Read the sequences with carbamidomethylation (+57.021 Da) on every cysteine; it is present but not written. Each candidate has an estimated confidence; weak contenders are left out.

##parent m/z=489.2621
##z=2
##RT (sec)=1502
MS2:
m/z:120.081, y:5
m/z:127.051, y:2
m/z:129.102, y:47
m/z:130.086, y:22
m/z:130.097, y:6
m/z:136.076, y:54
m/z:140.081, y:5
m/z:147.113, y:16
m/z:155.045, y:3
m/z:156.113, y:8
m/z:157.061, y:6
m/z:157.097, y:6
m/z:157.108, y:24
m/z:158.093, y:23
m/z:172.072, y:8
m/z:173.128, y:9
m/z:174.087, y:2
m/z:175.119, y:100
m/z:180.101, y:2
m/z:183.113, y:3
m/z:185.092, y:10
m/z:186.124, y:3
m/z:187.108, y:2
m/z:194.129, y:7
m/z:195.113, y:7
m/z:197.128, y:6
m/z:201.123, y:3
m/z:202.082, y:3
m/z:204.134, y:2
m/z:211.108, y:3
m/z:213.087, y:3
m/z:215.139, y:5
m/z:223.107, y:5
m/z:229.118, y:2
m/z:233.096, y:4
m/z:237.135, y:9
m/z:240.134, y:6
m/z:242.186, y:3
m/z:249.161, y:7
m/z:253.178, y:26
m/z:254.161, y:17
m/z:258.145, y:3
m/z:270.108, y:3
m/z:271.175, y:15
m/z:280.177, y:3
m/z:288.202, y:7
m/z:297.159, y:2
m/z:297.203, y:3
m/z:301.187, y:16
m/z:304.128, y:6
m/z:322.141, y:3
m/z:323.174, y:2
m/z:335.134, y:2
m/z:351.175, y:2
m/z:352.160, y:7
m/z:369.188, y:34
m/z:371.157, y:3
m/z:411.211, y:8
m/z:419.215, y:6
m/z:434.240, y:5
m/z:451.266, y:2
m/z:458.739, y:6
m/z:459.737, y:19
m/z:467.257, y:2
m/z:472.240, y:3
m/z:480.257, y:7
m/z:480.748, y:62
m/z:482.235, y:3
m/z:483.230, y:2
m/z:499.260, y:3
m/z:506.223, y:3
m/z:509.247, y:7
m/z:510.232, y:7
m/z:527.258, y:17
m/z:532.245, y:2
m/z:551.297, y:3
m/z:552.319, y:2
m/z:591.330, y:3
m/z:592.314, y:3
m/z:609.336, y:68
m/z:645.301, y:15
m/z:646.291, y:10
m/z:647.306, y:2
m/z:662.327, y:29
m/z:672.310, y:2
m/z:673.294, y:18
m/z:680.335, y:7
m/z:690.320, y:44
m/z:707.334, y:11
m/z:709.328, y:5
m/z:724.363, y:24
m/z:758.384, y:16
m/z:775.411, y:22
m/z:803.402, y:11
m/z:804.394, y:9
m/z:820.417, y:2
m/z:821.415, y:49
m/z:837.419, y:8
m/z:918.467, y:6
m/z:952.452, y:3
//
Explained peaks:
mz,ion
175.119,y1
288.202,y2
451.266,y3
552.319,y4
609.336,y5
724.363,y6
821.415,y7
411.211,y7^2
254.161,b2
369.188,b3
527.258,b5
690.320,b6
803.402,b7
157.108,y1-H2O
158.093,y1-NH3
271.175,y2-NH3
434.240,y3-NH3
591.330,y5-H2O
592.314,y5-NH3
707.334,y6-NH3
804.394,y7-NH3
237.135,b2-NH3
351.175,b3-H2O
352.160,b3-NH3
509.247,b5-H2O
510.232,b5-NH3
672.310,b6-H2O
673.294,b6-NH3
499.260,a5
662.327,a6
775.411,a7
480.257,p-H2O^2
480.748,p-NH3^2
185.092,internal PD-CO
213.087,internal PD
270.108,internal PDG
304.128,internal GTY-H2O
322.141,internal GTY
371.157,internal PDGT
647.306,internal PDGTYI
136.076,Y immonium
Peptide matches:
1. RPDGTYIR (prob. 99%)
PTMs: none | Theoretical neutral mass: 976.5090 Da | Matched intensity: 65% | Bonds covered: 7 of 7 | Taxon: Treponema denticola | Order taken from the database: none

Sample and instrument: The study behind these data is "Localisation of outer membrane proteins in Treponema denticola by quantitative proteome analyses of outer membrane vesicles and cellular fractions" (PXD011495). organism=Treponema denticola ATCC 35405. Sample details: strain: ATCC 35405. The proteins underwent trypsin digestion. Instrument of acquisition: Q Exactive.